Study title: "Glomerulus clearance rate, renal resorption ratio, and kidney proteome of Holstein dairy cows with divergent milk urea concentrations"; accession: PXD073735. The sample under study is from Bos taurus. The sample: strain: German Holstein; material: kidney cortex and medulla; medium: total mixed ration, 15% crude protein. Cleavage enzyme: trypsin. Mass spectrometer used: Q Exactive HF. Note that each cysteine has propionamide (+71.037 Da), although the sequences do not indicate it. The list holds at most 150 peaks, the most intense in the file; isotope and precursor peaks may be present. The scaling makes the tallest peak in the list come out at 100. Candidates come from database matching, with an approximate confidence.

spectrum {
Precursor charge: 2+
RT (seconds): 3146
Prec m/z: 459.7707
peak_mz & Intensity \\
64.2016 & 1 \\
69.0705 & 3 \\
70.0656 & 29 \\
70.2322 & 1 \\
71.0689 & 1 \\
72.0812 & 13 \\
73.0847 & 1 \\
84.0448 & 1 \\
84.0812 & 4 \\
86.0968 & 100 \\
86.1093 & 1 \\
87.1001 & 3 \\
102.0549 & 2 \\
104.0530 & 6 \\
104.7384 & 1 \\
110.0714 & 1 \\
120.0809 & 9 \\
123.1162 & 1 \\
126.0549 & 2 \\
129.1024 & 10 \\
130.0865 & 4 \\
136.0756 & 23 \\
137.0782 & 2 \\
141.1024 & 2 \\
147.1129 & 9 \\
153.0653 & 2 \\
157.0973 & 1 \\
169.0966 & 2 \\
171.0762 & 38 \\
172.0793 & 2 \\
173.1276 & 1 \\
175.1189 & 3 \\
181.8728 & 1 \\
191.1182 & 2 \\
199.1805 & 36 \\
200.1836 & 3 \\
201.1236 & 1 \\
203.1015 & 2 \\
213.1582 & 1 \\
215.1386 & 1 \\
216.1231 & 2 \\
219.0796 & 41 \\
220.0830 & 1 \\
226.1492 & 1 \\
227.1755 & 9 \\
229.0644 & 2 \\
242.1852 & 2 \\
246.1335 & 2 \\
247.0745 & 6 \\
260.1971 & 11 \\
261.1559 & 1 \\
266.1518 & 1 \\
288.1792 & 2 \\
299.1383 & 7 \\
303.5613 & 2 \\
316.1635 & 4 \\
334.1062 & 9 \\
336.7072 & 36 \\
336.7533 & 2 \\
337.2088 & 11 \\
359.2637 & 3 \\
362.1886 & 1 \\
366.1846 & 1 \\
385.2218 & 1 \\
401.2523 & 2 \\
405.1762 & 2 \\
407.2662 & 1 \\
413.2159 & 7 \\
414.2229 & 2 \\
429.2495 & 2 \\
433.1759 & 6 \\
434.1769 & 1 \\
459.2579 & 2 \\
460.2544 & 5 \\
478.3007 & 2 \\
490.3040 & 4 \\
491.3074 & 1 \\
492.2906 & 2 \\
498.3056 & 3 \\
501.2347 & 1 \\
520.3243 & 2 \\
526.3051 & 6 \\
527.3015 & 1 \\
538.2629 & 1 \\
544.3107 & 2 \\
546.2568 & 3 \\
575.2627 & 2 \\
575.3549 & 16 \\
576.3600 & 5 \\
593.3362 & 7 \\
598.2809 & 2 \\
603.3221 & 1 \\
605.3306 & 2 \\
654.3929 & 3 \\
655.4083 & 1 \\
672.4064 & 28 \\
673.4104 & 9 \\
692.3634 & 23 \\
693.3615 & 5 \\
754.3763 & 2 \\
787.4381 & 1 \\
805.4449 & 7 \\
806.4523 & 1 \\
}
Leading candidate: ILSDMVLK 99%
Mods: none | Formula: C41H75N9O12S | Mass error: +1.4 ppm | Explained intensity: 41% | Cleavages seen: 7 of 7 | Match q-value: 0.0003 | Protein: Transferrin receptor protein 1 (TFRC, A0AAA9U1C1)
Explained peaks: y1 = 147.1129, y2 = 260.1971, y3 = 359.2637, y4 = 490.3040, y5 = 605.3306, y6 = 692.3634, y7 = 805.4449, b2 = 227.1755, y1-18 = 129.1024, y1-17 = 130.0865, y2-18 = 242.1852, y7-18 = 787.4381, a2 = 199.1805, internal SDM = 334.1062, internal SDMV = 433.1759, immonium V = 72.0812, immonium K-17 = 84.0812, immonium L/I = 86.0968, immonium M = 104.0530, immonium V+i = 73.0847, immonium L/I+i = 87.1001, a2+i = 200.1836, internal SDMV+i = 434.1769, y4+i = 491.3074, y6+i = 693.3615, y7+i = 806.4523
Probably mixed in: DMPPAFIK (2+), giving b2 = 247.0745, y3 = 407.2662, y4 = 478.3007, y5 = 575.3549, y6 = 672.4064